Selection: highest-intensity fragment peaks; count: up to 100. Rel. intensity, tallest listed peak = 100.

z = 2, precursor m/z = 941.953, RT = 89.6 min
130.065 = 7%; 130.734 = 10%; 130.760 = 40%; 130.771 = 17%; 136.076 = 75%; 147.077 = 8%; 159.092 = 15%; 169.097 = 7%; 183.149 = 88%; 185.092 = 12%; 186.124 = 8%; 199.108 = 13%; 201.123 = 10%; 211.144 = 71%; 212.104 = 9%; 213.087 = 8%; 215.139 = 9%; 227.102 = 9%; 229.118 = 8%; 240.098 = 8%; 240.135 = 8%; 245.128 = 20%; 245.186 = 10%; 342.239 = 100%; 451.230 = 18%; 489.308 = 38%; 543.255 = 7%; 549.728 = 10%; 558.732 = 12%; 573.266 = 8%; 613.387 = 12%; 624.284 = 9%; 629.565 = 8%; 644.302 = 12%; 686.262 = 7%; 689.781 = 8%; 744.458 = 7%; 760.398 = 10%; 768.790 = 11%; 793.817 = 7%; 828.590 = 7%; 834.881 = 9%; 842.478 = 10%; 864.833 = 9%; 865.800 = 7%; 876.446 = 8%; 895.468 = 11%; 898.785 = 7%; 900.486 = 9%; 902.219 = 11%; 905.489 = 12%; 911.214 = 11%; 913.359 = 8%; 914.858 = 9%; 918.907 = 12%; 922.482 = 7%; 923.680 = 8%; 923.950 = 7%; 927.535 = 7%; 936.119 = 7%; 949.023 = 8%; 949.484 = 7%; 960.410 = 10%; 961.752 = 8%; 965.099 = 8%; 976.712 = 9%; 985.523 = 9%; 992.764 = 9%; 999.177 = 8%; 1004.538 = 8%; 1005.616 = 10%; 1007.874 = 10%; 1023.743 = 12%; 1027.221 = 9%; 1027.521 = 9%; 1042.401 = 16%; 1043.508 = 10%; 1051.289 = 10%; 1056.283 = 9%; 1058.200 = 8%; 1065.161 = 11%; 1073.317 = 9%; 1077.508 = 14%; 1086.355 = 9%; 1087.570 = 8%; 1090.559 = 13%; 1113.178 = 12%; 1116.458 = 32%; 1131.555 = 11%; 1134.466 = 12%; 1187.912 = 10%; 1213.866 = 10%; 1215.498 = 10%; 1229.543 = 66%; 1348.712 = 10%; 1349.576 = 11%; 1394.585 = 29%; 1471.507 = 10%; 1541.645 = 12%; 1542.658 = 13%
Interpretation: TPNPYASDNSSLM(+15.99)FPIL - confident, 99%
Taxon: Homo sapiens; Measured neutral mass: 1881.891 Da; Order not shown by the fragments: T1-P2, N3-Y5, S7-N9, L12-M13
Assignments:
136.076 → immonium Y
199.108 → b2
245.186 → y2
342.239 → y3
489.308 → y4
543.255 → internal PNPYA
573.266 → b5
644.302 → b6
905.489 → y8-18
960.410 → b9
1116.458 → b11-18
1134.466 → b11
1229.543 → b12-18
1394.585 → b13
1541.645 → b14
1542.658 → b14+i

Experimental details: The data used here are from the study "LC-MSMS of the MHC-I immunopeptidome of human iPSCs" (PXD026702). organism=Homo sapiens. Conditions of this sample: strain: Fibro-iPSC; material: cells; treatment: untreated; extract: MHC class I immunoprecipitation (W6/32). There was no protease digestion in this experiment. Spectrometer: Q Exactive HF.